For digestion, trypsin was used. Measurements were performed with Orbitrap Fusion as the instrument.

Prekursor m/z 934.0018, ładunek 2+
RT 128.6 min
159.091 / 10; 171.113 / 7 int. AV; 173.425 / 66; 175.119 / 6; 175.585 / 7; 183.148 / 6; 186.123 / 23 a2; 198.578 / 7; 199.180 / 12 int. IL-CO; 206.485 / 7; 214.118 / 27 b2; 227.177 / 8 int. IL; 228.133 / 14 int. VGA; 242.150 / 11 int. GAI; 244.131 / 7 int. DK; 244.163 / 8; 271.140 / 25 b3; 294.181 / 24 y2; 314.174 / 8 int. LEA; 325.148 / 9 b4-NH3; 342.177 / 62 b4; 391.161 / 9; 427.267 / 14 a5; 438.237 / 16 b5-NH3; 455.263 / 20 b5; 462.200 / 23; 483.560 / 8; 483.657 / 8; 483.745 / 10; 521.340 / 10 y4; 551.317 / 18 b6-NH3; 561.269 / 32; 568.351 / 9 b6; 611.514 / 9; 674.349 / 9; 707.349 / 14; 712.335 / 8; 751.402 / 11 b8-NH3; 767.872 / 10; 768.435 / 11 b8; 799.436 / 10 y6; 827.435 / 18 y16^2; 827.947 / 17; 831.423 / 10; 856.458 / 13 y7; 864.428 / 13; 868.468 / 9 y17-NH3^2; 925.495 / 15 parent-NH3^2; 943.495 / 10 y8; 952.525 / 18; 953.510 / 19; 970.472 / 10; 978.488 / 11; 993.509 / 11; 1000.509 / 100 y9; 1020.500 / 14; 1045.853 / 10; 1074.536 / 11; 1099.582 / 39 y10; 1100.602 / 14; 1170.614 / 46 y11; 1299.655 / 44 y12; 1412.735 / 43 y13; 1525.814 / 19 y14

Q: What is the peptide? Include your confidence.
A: {"NVGAILEAVGSGYDKVFK": "99%"}

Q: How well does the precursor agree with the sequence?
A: The theoretical value, m/z 934.0016, yields a relative error of +0.2 ppm.

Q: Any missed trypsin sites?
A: Missed after K15; count 1.